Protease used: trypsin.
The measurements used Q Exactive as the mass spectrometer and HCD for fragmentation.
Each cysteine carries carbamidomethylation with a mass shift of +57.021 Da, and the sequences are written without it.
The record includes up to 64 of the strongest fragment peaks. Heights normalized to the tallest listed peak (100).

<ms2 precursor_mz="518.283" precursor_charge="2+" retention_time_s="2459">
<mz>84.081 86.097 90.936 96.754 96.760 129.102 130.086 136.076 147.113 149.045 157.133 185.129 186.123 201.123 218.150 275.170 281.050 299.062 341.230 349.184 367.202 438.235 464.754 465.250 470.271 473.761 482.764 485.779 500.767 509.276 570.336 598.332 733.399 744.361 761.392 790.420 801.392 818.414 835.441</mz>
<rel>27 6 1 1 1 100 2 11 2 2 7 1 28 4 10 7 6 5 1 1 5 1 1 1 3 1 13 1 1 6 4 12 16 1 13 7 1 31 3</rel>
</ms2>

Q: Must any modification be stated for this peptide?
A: No.

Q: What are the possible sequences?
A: ALREQYGKA
Match confidence: 0.99

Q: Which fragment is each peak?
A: 818.41: b7; 84.08: imm. K-NH3; 733.40: a6; 482.76: y8^2+; 761.39: b6; 598.33: b5; 136.08: imm. Y; 218.15: y2; 157.13: a2; 790.42: a7; 275.17: y3; 86.10: imm. L/I; 509.28: parent-H2O^2+; 570.34: a5; 201.12: y2-NH3; 470.27: b4; 801.39: b7-NH3; 185.13: b2; 341.23: b3; 438.24: y4; 464.75: b8-H2O^2+; 473.76: b8^2+; 465.25: b8-NH3^2+; 744.36: b6-NH3

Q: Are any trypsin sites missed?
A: Missed cleavage count: 2; located after R3 and K8.

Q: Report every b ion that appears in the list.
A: b2, b3, b4, b5, b6, b7 and b8.

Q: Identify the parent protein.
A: 4-coumarate--CoA ligase (TRIADDRAFT_37979, B3S1W0, Trichoplax adhaerens), residues 470 to 478.